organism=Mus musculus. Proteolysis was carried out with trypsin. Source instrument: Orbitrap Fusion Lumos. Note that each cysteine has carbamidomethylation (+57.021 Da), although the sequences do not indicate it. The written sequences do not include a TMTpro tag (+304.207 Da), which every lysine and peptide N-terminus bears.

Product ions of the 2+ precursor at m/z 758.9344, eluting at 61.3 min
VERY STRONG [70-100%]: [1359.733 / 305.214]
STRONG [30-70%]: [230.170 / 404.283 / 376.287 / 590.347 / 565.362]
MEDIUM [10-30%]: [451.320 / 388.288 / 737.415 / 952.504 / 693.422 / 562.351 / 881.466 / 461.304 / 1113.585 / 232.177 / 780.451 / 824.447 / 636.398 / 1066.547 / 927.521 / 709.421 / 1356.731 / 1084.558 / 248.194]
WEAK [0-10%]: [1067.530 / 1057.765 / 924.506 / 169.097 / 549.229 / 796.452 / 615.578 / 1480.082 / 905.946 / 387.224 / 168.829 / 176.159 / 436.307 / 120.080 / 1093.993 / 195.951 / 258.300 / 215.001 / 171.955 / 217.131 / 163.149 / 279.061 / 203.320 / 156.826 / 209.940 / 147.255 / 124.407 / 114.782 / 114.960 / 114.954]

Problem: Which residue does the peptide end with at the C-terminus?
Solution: Lysine, i.e. K.

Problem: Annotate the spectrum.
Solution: imm(F) = 120.080; whole tag = 305.214; a1 = 376.287; b1 = 404.283; y1 = 451.320; b2 = 461.304; a3 = 562.351; y2 = 565.362; b3 = 590.347; y3 = 636.398; y4 = 693.422; a4 = 709.421; b4 = 737.415; y5 = 780.451; a5 = 796.452; b5 = 824.447; b6 = 881.466; a7 = 924.506; y6 = 927.521; b7 = 952.504; b8 = 1066.547; y8 = 1113.585

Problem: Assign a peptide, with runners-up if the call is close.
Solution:
#1 VGEFSGANK | 99%

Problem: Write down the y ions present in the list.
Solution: y1, y2, y3, y4, y5, y6 and y8.

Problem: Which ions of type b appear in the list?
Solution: b1, b2, b3, b4, b5, b6, b7 and b8.

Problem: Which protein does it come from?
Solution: Thioredoxin (Txn, P10639), residues 86 to 94.

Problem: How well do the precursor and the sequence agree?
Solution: Error in ppm: 0.0 (calculated m/z 758.9344).